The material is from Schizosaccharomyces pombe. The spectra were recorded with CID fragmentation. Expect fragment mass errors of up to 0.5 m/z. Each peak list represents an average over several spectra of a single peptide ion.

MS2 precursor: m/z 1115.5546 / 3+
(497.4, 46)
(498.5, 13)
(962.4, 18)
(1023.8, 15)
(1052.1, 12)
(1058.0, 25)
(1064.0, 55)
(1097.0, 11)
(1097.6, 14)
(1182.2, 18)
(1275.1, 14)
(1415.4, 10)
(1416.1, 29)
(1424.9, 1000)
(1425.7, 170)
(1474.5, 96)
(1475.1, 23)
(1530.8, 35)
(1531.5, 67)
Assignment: GVQIVPSDSVFLGEIDENSHTQDNTTTSILK, probability 60%
Marked peaks: 497.4 b5; 498.5 b5 13C; 1424.9 y26²⁺; 1474.5 y27²⁺; 1530.8 y28²⁺